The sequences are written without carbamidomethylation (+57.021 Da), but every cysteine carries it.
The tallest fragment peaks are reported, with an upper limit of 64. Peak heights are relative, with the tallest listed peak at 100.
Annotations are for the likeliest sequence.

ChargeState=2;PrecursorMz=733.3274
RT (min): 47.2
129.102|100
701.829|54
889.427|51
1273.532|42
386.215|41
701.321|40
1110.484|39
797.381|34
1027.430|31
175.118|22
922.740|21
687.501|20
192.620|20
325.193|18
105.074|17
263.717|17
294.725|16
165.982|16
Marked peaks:
* 175.118 = y1
* 386.215 = y3
* 797.381 = y6
* 1027.430 = y8
* 1110.484 = y9-CH4SO
* 1273.532 = b10-H2O
* 701.321 = prec-CH4SO 2+
* 701.829 = prec-CH4SO 2+ isotope
Peptide call: KYM(ox)DDFYTPNR 0.90
Molecular formula: C65H92N16O21S
Precursor error: +4.0 ppm
Bonds covered: 4 of 10
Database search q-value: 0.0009
Protein's organism: Bacillus atrophaeus

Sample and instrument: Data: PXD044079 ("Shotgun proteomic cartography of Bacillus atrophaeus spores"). Origin (species): Bacillus atrophaeus ATCC 9372. Experimental condition: strain: ATCC 9372; material: spores; extract: SDS-PAGE single band, trypsin digest. The peptides come from proteins digested with trypsin. Measured on Q Exactive HF.